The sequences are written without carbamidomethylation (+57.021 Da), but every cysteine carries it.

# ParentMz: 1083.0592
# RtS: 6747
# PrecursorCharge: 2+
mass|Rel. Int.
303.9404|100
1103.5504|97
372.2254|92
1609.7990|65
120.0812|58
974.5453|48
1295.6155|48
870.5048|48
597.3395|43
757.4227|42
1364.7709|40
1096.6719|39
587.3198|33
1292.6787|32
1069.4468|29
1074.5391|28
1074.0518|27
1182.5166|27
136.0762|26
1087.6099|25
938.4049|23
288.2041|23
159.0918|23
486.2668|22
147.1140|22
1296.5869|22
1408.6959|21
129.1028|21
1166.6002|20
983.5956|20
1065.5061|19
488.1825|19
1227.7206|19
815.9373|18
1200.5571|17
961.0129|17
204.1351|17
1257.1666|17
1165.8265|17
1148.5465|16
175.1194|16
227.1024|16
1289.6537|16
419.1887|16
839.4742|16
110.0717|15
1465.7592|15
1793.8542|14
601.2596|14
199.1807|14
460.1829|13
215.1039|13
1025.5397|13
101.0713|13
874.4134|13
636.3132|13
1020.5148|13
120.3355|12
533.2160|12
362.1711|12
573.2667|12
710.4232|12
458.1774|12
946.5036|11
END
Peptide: DEGWLAEHMLILGITNPAGK [0.99]
Formula: C97H153N25O29S
Calculated mass: 2164.0987 Da
Error: +2.4 ppm
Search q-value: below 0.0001
Order taken from the database: G3-W4, A6-E7, G13-I14, P17-A18
Marked peaks: [(372.2254, "y4"), (1295.6155, "b11"), (870.5048, "y9"), (757.4227, "y8"), (1364.7709, "y13"), (1096.6719, "y11"), (587.3198, "y6"), (1069.4468, "b9"), (1074.5391, "prec-NH3(2+)"), (1074.0518, "prec-H2O(2+)"), (1182.5166, "b10"), (938.4049, "b8"), (159.0918, "immonium W"), (486.2668, "y5"), (147.1140, "y1"), (1408.6959, "b12"), (129.1028, "y1-H2O"), (983.5956, "y10"), (488.1825, "b4"), (1227.7206, "y12"), (961.0129, "y18(2+)"), (204.1351, "y2"), (839.4742, "y16(2+)"), (110.0717, "immonium H"), (1793.8542, "b16"), (601.2596, "b5"), (460.1829, "a4"), (1025.5397, "y19(2+)"), (573.2667, "a5")]

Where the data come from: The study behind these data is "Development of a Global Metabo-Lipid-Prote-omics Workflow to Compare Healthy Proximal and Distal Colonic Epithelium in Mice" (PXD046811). The sample analysed here came from Mus musculus. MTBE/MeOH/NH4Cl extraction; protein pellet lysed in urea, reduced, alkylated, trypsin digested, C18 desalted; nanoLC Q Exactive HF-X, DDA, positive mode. Recorded for this sample: genotype: wild type; health: healthy. The enzyme used for digestion was trypsin. How were the spectra acquired? On Q Exactive HF-X, using HCD.